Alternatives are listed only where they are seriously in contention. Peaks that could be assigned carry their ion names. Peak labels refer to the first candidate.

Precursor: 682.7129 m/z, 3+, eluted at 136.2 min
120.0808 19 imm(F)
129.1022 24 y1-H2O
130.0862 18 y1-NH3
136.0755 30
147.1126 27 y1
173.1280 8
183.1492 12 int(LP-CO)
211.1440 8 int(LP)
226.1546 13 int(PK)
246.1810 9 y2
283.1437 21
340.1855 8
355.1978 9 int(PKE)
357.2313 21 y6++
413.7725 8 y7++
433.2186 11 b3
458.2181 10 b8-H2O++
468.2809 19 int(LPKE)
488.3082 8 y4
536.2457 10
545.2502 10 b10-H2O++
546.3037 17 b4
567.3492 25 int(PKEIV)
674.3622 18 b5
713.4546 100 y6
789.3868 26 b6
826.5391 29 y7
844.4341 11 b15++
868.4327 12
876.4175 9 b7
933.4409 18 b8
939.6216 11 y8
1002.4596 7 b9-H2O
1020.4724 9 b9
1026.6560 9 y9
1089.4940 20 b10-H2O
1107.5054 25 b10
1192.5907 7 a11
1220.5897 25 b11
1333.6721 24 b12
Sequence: RFELQDSGSSLLPKEIVK
Assignment confidence: 99%
Mods: none | Formula: C91H152N24O29 | Error: +0.6 ppm | Intensity explained: 87% | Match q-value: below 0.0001 | Species: Homo sapiens | Stretches of unproven order: R1-E3, P13-K14

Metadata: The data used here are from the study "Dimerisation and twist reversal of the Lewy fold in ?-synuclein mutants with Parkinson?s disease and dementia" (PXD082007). Source species: Homo sapiens. Conditions of this sample: material: brain; extract: sarkosyl-insoluble fraction; clinical group: Parkinson's disease; method: label-free LC-MS/MS, Q Exactive Plus. Proteins were cut into peptides with trypsin. The experiment used HCD for fragmentation.